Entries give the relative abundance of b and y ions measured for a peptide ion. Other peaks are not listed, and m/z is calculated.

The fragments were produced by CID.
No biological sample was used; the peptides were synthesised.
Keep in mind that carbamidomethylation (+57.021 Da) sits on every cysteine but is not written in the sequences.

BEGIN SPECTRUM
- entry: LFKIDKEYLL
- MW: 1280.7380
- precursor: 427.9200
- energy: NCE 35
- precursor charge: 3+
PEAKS
132.102  14 "y1"
245.186  3 "y2"
251.673  1 "b4²⁺"
261.160  14 "b2"
309.186  3 "b5²⁺"
373.234  2 "b6²⁺"
389.255  5 "b3"
390.711  2 "y6²⁺"
408.249  6 "y3"
437.755  2 "b7²⁺"
447.253  2 "y7²⁺"
502.339  7 "b4"
511.300  38 "y8²⁺"
519.287  14 "b8²⁺"
537.292  2 "y4"
575.829  100 "b9²⁺"
584.834  80 "y9²⁺"
617.366  10 "b5"
665.387  2 "y5"
745.461  2 "b6"
893.498  3 "y7"
1037.567  3 "b8"
END SPECTRUM

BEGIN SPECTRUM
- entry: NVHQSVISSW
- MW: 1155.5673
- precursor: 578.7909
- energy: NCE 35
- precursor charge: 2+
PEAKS
205.097  33 "y1"
292.129  27 "y2"
351.178  1 "b3"
379.161  37 "y3"
433.230  1 "b8²⁺"
472.235  2 "y8²⁺"
476.746  4 "b9²⁺"
479.236  2 "b4"
492.245  25 "y4"
566.268  3 "b5"
591.314  1 "y5"
665.337  32 "b6"
778.421  100 "b7"
806.404  2 "y7"
865.453  30 "b8"
943.463  5 "y8"
952.485  24 "b9"
END SPECTRUM

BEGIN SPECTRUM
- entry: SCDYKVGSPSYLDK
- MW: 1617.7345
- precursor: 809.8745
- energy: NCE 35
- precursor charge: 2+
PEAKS
248.070  3 "b2"
262.140  4 "y2"
363.097  25 "b3"
375.224  6 "y3"
433.716  4 "y8²⁺"
526.160  16 "b4"
538.287  6 "y4"
547.298  4 "y10²⁺"
625.319  4 "y5"
628.830  12 "y11²⁺"
654.255  7 "b5"
686.343  9 "y12²⁺"
722.372  37 "y6"
736.822  7 "b13²⁺"
753.324  44 "b6"
766.359  5 "y13²⁺"
866.425  100 "y8"
897.377  14 "b8"
965.494  77 "y9"
1081.462  2 "b10"
1093.589  25 "y10"
1244.525  6 "b11"
1256.652  14 "y11"
1357.609  9 "b12"
1371.679  7 "y12"
1472.636  15 "b13"
END SPECTRUM

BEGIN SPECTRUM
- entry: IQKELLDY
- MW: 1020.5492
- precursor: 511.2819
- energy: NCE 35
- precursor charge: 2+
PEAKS
182.081  24 "y1"
242.150  31 "b2"
297.108  40 "y2"
363.231  1 "b6²⁺"
370.245  2 "b3"
410.192  10 "y3"
420.745  76 "b7²⁺"
454.740  8 "y7²⁺"
499.287  6 "b4"
523.276  4 "y4"
612.372  17 "b5"
652.319  6 "y5"
725.456  44 "b6"
780.414  100 "y6"
840.483  38 "b7"
908.472  16 "y7"
END SPECTRUM

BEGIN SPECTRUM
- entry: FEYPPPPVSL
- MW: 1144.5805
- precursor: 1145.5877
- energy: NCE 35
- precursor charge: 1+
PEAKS
415.255  2 "y4"
512.308  20 "y5"
609.361  21 "y6"
634.287  1 "b5"
706.413  100 "y7"
731.340  1 "b6"
869.477  14 "y8"
927.461  10 "b8"
1014.493  16 "b9"
END SPECTRUM

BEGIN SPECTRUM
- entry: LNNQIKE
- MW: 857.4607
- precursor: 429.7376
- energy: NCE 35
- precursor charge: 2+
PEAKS
148.060  41 "y1"
228.134  49 "b2"
259.153  5 "y4²⁺"
276.155  92 "y2"
316.174  5 "y5²⁺"
342.177  11 "b3"
356.211  18 "b6²⁺"
373.196  15 "y6²⁺"
389.239  38 "y3"
470.236  28 "b4"
517.298  15 "y4"
583.320  82 "b5"
631.341  100 "y5"
711.415  53 "b6"
745.384  26 "y6"
END SPECTRUM

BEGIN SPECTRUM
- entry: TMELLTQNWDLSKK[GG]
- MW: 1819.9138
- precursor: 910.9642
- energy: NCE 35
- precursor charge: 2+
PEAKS
261.156  10 "y1"
362.138  17 "b3"
389.251  22 "y2"
475.222  21 "b4"
476.283  59 "y3"
502.762  1 "y7²⁺"
588.306  19 "b5"
589.367  40 "y4"
617.315  6 "y9²⁺"
689.354  10 "b6"
704.394  42 "y5"
730.399  18 "y11²⁺"
780.890  7 "b13²⁺"
794.920  33 "y12²⁺"
817.412  9 "b7"
860.440  8 "y13²⁺"
890.473  39 "y6"
931.455  5 "b8"
1004.516  56 "y7"
1117.535  14 "b9"
1132.575  25 "y8"
1232.562  14 "b10"
1233.622  100 "y9"
1345.646  13 "b11"
1346.706  44 "y10"
1432.678  10 "b12"
1459.790  8 "y11"
1560.773  12 "b13"
1588.833  3 "y12"
END SPECTRUM

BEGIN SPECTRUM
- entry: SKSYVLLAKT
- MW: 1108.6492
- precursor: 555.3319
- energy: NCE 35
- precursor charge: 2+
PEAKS
216.134  23 "b2"
248.160  7 "y2"
303.166  5 "b3"
319.198  9 "y3"
339.695  2 "b6²⁺"
396.237  3 "b7²⁺"
432.282  16 "y4"
447.768  2 "y8²⁺"
466.230  11 "b4"
495.803  10 "b9²⁺"
511.816  11 "y9²⁺"
545.366  23 "y5"
565.298  11 "b5"
644.434  13 "y6"
678.382  21 "b6"
791.466  34 "b7"
807.497  21 "y7"
862.503  76 "b8"
894.529  100 "y8"
990.598  11 "b9"
END SPECTRUM

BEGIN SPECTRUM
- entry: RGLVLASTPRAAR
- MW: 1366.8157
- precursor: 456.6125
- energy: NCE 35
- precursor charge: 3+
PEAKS
159.100  2 "y3²⁺"
175.119  16 "y1"
246.156  2 "y2"
270.187  4 "b5²⁺"
285.677  12 "y5²⁺"
305.705  6 "b6²⁺"
317.193  10 "y3"
327.214  14 "b3"
336.201  4 "y6²⁺"
349.221  4 "b7²⁺"
379.717  6 "y7²⁺"
399.745  8 "b8²⁺"
415.236  8 "y8²⁺"
426.282  33 "b4"
448.272  12 "b9²⁺"
471.778  16 "y9²⁺"
473.294  4 "y4"
521.312  16 "y10²⁺"
526.322  20 "b10²⁺"
539.366  35 "b5"
561.841  10 "b11²⁺"
570.347  10 "y5"
577.854  16 "y11²⁺"
597.359  43 "b12²⁺"
606.365  100 "y12²⁺"
610.404  29 "b6"
697.436  12 "b7"
798.483  6 "b8"
END SPECTRUM

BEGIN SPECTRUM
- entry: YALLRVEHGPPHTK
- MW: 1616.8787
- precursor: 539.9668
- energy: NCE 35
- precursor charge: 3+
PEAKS
235.108  12 "b2"
248.160  4 "y2"
290.166  2 "y5²⁺"
318.677  2 "y6²⁺"
348.192  3 "b3"
385.219  2 "y3"
387.206  13 "y7²⁺"
423.248  2 "b7²⁺"
451.728  1 "y8²⁺"
482.272  5 "y4"
491.777  31 "b8²⁺"
501.262  2 "y9²⁺"
520.288  18 "b9²⁺"
568.814  1 "b10²⁺"
579.325  19 "y5"
617.377  3 "b5"
636.346  60 "y6"
685.870  25 "b12²⁺"
692.396  100 "y12²⁺"
716.445  2 "b6"
727.915  33 "y13²⁺"
736.394  50 "b13²⁺"
773.405  5 "y7"
845.488  13 "b7"
982.547  3 "b8"
1039.568  1 "b9"
END SPECTRUM

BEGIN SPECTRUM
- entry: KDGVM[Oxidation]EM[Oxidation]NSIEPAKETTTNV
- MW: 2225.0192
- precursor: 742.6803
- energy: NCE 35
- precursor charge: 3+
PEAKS
232.129  4 "y2"
333.177  4 "y3"
400.219  5 "b4"
412.170  1 "b7²⁺"
432.227  1 "y8²⁺"
434.225  6 "y4"
469.191  3 "b8²⁺"
480.753  59 "y9²⁺"
512.707  14 "b9²⁺"
535.272  3 "y5"
545.275  14 "y10²⁺"
547.254  5 "b5"
569.249  25 "b10²⁺"
601.817  11 "y11²⁺"
633.771  100 "b11²⁺"
645.333  3 "y12²⁺"
664.315  4 "y6"
676.297  7 "b6"
682.297  8 "b12²⁺"
702.354  2 "y13²⁺"
717.816  5 "b13²⁺"
781.863  6 "b14²⁺"
792.410  6 "y7"
823.332  3 "b7"
840.393  2 "y15²⁺"
846.384  9 "b15²⁺"
863.447  3 "y8"
896.908  36 "b16²⁺"
937.375  4 "b8"
947.432  36 "b17²⁺"
960.500  79 "y9"
963.445  2 "y17²⁺"
991.956  7 "y18²⁺"
997.956  88 "b18²⁺"
1024.407  6 "b9"
1049.469  2 "y19²⁺"
1054.977  81 "b19²⁺"
1089.542  26 "y10"
1137.491  16 "b10"
1202.626  3 "y11"
1266.534  21 "b11"
END SPECTRUM

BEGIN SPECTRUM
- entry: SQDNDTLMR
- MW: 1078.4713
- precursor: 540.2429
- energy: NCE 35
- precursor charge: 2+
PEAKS
175.119  7 "y1"
216.098  24 "b2"
306.159  16 "y2"
331.125  7 "b3"
419.243  9 "y3"
432.698  2 "y7²⁺"
445.168  5 "b4"
496.727  8 "y8²⁺"
520.291  15 "y4"
560.195  6 "b5"
635.318  9 "y5"
661.242  2 "b6"
749.361  18 "y6"
774.326  4 "b7"
864.388  100 "y7"
905.367  7 "b8"
END SPECTRUM